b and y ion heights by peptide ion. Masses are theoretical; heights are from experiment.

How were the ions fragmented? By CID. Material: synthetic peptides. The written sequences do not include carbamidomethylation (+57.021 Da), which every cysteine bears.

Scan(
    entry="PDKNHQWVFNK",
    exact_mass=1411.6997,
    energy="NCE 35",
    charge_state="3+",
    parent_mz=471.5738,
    peak_list={147.113: (5, "y(1)"), 213.087: (19, "b(2)"), 261.156: (11, "y(2)"), 296.646: (20, "b(5) 2+"), 341.182: (5, "b(3)"), 347.190: (3, "y(5) 2+"), 360.675: (64, "b(6) 2+"), 408.224: (39, "y(3)"), 411.219: (28, "y(6) 2+"), 453.714: (43, "b(7) 2+"), 455.225: (7, "b(4)"), 479.748: (3, "y(7) 2+"), 503.249: (39, "b(8) 2+"), 507.293: (39, "y(4)"), 536.770: (20, "y(8) 2+"), 576.783: (24, "b(9) 2+"), 592.284: (62, "b(5)"), 600.817: (73, "y(9) 2+"), 633.804: (54, "b(10) 2+"), 658.331: (100, "y(10) 2+"), 693.372: (64, "y(5)"), 720.342: (4, "b(6)"), 821.430: (8, "y(6)"), 906.422: (1, "b(7)"), 958.489: (1, "y(7)"), 1005.490: (1, "b(8)"), 1072.532: (1, "y(8)")}
)

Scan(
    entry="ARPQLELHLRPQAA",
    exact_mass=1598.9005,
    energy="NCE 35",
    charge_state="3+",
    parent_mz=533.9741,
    peak_list={228.146: (4, "b(2)"), 328.198: (9, "y(6) 2+"), 348.195: (9, "b(6) 2+"), 386.203: (13, "y(4)"), 396.727: (48, "y(7) 2+"), 404.737: (9, "b(7) 2+"), 453.257: (61, "b(4)"), 473.267: (61, "b(8) 2+"), 517.791: (13, "y(9) 2+"), 542.305: (70, "y(5)"), 566.341: (13, "b(5)"), 607.859: (52, "b(10) 2+"), 638.362: (9, "y(11) 2+"), 655.389: (100, "y(6)"), 656.386: (48, "b(11) 2+"), 686.888: (35, "y(12) 2+"), 695.383: (96, "b(6)"), 720.415: (48, "b(12) 2+"), 755.934: (22, "b(13) 2+"), 764.939: (30, "y(13) 2+"), 792.448: (39, "y(7)"), 808.468: (57, "b(7)"), 905.532: (9, "y(8)")}
)

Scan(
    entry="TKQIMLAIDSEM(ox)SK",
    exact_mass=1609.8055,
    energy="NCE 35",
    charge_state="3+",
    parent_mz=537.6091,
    peak_list={230.150: (6, "b(2)"), 234.145: (5, "y(2)"), 299.131: (3, "y(5) 2+"), 301.670: (2, "b(5) 2+"), 356.645: (7, "y(6) 2+"), 358.208: (10, "b(3)"), 381.180: (8, "y(3)"), 393.731: (47, "b(7) 2+"), 413.187: (43, "y(7) 2+"), 448.705: (21, "y(8) 2+"), 450.273: (91, "b(8) 2+"), 471.293: (11, "b(4)"), 505.247: (19, "y(9) 2+"), 507.786: (55, "b(9) 2+"), 510.223: (17, "y(4)"), 551.302: (10, "b(10) 2+"), 570.767: (5, "y(10) 2+"), 597.255: (37, "y(5)"), 602.333: (17, "b(5)"), 615.824: (12, "b(11) 2+"), 627.309: (3, "y(11) 2+"), 689.341: (7, "b(12) 2+"), 691.339: (5, "y(12) 2+"), 712.282: (100, "y(6)"), 715.417: (19, "b(6)"), 732.857: (11, "b(13) 2+"), 755.386: (2, "y(13) 2+"), 786.454: (47, "b(7)"), 825.366: (32, "y(7)"), 896.403: (11, "y(8)"), 899.538: (7, "b(8)"), 1009.487: (2, "y(9)")}
)

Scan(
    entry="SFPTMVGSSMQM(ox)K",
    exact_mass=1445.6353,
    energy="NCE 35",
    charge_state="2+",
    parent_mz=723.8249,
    peak_list={422.207: (1, "y(3)"), 553.247: (3, "y(4)"), 564.249: (3, "b(5)"), 606.775: (100, "y(11) 2+"), 640.279: (4, "y(5)"), 663.317: (9, "b(6)"), 680.309: (1, "y(12) 2+"), 784.333: (21, "y(7)"), 807.371: (2, "b(8)"), 883.401: (10, "y(8)"), 894.403: (2, "b(9)"), 1014.442: (3, "y(9)"), 1025.443: (1, "b(10)"), 1115.489: (1, "y(10)"), 1153.502: (2, "b(11)"), 1212.542: (5, "y(11)"), 1300.537: (2, "b(12)")}
)

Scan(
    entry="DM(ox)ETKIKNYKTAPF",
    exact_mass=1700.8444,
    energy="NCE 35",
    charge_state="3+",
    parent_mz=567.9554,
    peak_list={263.139: (30, "y(2)"), 334.176: (2, "y(3)"), 392.112: (3, "b(3)"), 420.716: (3, "y(7) 2+"), 431.721: (4, "b(7) 2+"), 484.764: (8, "y(8) 2+"), 488.742: (3, "b(8) 2+"), 493.160: (3, "b(4)"), 541.306: (28, "y(9) 2+"), 605.353: (5, "y(10) 2+"), 621.255: (2, "b(5)"), 634.321: (2, "b(10) 2+"), 655.877: (22, "y(11) 2+"), 684.845: (3, "b(11) 2+"), 720.398: (100, "y(12) 2+"), 726.382: (9, "y(6)"), 734.339: (7, "b(6)"), 768.890: (3, "b(13) 2+"), 793.916: (1, "y(13) 2+"), 840.425: (15, "y(7)"), 862.434: (4, "b(7)")}
)

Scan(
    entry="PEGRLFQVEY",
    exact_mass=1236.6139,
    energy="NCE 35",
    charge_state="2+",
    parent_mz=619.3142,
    peak_list={182.081: (2, "y(1)"), 227.103: (3, "b(2)"), 311.124: (3, "y(2)"), 410.192: (3, "y(3)"), 414.722: (24, "b(7) 2+"), 440.225: (5, "b(4)"), 464.256: (24, "b(8) 2+"), 506.267: (3, "y(8) 2+"), 528.777: (100, "b(9) 2+"), 538.251: (4, "y(4)"), 553.309: (5, "b(5)"), 685.319: (1, "y(5)"), 700.378: (13, "b(6)"), 828.436: (22, "b(7)"), 927.505: (33, "b(8)"), 1011.526: (6, "y(8)"), 1056.547: (7, "b(9)"), 1140.568: (2, "y(9)")}
)

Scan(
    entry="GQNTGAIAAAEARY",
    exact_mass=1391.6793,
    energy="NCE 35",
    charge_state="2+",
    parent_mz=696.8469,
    peak_list={300.130: (2, "b(3)"), 338.182: (10, "y(2)"), 401.178: (7, "b(4)"), 409.219: (25, "y(3)"), 458.199: (3, "b(5)"), 529.237: (7, "b(6)"), 538.262: (42, "y(4)"), 604.307: (5, "y(12) 2+"), 606.310: (57, "b(13) 2+"), 609.299: (51, "y(5)"), 642.321: (20, "b(7)"), 668.336: (2, "y(13) 2+"), 680.336: (46, "y(6)"), 713.358: (8, "b(8)"), 751.373: (100, "y(7)"), 784.395: (15, "b(9)"), 855.432: (19, "b(10)"), 864.457: (48, "y(8)"), 935.495: (16, "y(9)"), 984.474: (15, "b(11)"), 992.516: (35, "y(10)"), 1055.512: (8, "b(12)"), 1093.564: (13, "y(11)"), 1207.607: (15, "y(12)")}
)

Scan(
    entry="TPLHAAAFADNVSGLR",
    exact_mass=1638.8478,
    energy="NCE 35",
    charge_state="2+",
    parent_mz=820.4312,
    peak_list={312.192: (2, "b(3)"), 345.224: (4, "y(3)"), 405.219: (2, "b(8) 2+"), 432.257: (10, "y(4)"), 449.251: (12, "b(4)"), 498.251: (2, "b(10) 2+"), 520.288: (18, "b(5)"), 531.325: (4, "y(5)"), 591.325: (18, "b(6)"), 645.368: (41, "y(6)"), 662.362: (27, "b(7)"), 664.839: (100, "y(13) 2+"), 721.381: (35, "y(14) 2+"), 760.395: (23, "y(7)"), 769.907: (11, "y(15) 2+"), 809.430: (16, "b(8)"), 831.432: (41, "y(8)"), 880.468: (12, "b(9)"), 978.500: (68, "y(9)"), 995.495: (20, "b(10)"), 1049.537: (64, "y(10)"), 1109.537: (3, "b(11)"), 1120.575: (96, "y(11)"), 1191.612: (73, "y(12)"), 1208.606: (8, "b(12)"), 1295.638: (4, "b(13)"), 1328.671: (17, "y(13)"), 1441.755: (5, "y(14)"), 1465.743: (7, "b(15)")}
)

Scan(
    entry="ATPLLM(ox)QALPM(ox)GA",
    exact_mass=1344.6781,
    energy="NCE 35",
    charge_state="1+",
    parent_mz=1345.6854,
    peak_list={703.344: (2, "y(7)"), 771.407: (4, "b(7)"), 842.444: (12, "b(8)"), 850.380: (2, "y(8)"), 955.528: (100, "b(9)"), 963.464: (2, "y(9)"), 1052.581: (1, "b(10)"), 1173.601: (22, "y(11)"), 1199.616: (7, "b(11)"), 1256.638: (5, "b(12)")}
)

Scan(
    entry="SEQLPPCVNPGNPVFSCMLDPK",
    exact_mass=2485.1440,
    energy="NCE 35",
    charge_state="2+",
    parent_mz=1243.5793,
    peak_list={763.348: (1, "y(6)"), 812.361: (1, "b(7)"), 850.380: (4, "y(7)"), 911.429: (8, "b(8)"), 917.918: (1, "y(16) 2+"), 997.448: (5, "y(8)"), 1014.971: (100, "y(18) 2+"), 1025.472: (11, "b(9)"), 1071.513: (9, "y(19) 2+"), 1122.525: (2, "b(10)"), 1135.542: (2, "y(20) 2+"), 1179.546: (12, "b(11)"), 1193.569: (14, "y(10)"), 1200.063: (3, "y(21) 2+"), 1293.589: (5, "b(12)"), 1307.612: (2, "y(11)"), 1364.634: (2, "y(12)"), 1461.687: (24, "y(13)"), 1489.710: (3, "b(14)"), 1575.729: (16, "y(14)"), 1636.779: (3, "b(15)"), 1674.798: (2, "y(15)"), 1723.811: (1, "b(16)"), 1931.881: (3, "y(17)")}
)

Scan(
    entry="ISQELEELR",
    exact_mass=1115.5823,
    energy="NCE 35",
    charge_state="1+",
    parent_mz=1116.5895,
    peak_list={417.246: (25, "y(3)"), 458.225: (10, "b(4)"), 546.288: (6, "y(4)"), 571.309: (6, "b(5)"), 659.372: (100, "y(5)"), 700.351: (9, "b(6)"), 788.415: (17, "y(6)"), 829.394: (23, "b(7)"), 916.473: (13, "y(7)"), 942.478: (13, "b(8)"), 1003.505: (21, "y(8)")}
)

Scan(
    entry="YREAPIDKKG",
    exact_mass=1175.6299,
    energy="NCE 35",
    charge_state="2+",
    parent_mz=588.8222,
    peak_list={204.134: (15, "y(2)"), 320.172: (1, "b(2)"), 332.229: (31, "y(3)"), 447.256: (2, "y(4)"), 449.214: (2, "b(3)"), 487.259: (6, "b(8) 2+"), 507.291: (1, "y(9) 2+"), 520.251: (8, "b(4)"), 551.306: (94, "b(9) 2+"), 560.340: (1, "y(5)"), 657.393: (4, "y(6)"), 728.430: (3, "y(7)"), 730.388: (16, "b(6)"), 845.415: (100, "b(7)"), 857.473: (2, "y(8)"), 973.510: (52, "b(8)")}
)